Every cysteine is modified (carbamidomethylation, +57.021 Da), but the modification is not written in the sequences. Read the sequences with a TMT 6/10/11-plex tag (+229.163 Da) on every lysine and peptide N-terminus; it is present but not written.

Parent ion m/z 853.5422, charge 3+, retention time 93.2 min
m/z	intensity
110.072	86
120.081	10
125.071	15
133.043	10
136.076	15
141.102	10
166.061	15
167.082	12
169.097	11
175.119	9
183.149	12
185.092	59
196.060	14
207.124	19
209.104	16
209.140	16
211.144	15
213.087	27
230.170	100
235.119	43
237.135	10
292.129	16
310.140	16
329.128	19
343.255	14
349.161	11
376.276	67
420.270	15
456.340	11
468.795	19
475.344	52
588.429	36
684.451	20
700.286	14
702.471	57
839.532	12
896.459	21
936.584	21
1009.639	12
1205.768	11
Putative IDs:
* LIIN[Deamidated]TPNKPVPLPITVITR - 70%
Neutral mass: 2557.605 Da
Peak assignments:
  175.119 y1
  230.170 whole tag
  343.255 b1
  456.340 b2
  684.451 b4
  1009.639 y9
  1205.768 y11

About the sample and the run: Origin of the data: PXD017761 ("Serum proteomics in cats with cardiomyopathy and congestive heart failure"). Taxon: Felis catus. The sample: material: serum. Enzymatic digestion was performed using trypsin. Instrument used: Q Exactive.